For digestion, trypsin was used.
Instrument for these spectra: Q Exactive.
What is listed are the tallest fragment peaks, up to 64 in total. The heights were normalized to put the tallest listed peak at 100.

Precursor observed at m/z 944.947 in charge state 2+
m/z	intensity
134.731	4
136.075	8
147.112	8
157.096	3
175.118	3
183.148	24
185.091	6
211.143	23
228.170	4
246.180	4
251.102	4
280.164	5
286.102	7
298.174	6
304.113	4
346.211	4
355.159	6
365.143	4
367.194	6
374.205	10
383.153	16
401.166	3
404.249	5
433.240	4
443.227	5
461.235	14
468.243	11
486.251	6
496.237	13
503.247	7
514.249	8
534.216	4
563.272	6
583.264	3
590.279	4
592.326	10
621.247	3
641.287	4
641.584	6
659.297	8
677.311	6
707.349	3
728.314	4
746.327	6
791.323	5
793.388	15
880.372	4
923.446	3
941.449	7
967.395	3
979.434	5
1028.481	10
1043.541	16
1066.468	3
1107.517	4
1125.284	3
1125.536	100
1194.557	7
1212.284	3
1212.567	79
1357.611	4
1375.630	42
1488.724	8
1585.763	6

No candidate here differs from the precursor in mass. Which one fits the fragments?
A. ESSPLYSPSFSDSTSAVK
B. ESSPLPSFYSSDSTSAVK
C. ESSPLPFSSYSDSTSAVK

Which one? A, ESSPLYSPSFSDSTSAVK. Matched fragment ions of the b and y series: 18 for A, 12 for B and 12 for C.

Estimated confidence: near certain
Ions assigned:
* 136.075 = imm Y
* 147.112 = y1
* 157.096 = int(SP-CO)
* 183.148 = int(PL-CO)
* 185.091 = int(SP)
* 211.143 = int(PL)
* 228.170 = y2-H2O
* 246.180 = y2
* 251.102 = int(YS)
* 280.164 = int(SPL-H2O)
* 286.102 = b3-H2O
* 298.174 = int(SPL)
* 304.113 = b3
* 374.205 = int(PLY)
* 383.153 = b4-H2O
* 401.166 = b4
* 404.249 = y4
* 461.235 = int(SPLY)
* 486.251 = a5
* 496.237 = b5-H2O
* 514.249 = b5
* 534.216 = int(PSFSD)
* 563.272 = y11++
* 592.326 = y6
* 621.247 = int(PSFSDS)
* 659.297 = b6-H2O
* 677.311 = b6
* 707.349 = y7
* 746.327 = b7-H2O
* 793.388 = y15++
* 923.446 = y9-H2O
* 941.449 = y9
* 1028.481 = y10
* 1107.517 = y11-H2O
* 1125.536 = y11
* 1194.557 = y12-H2O
* 1212.567 = y12
* 1357.611 = y13-H2O
* 1375.630 = y13
* 1488.724 = y14
* 1585.763 = y15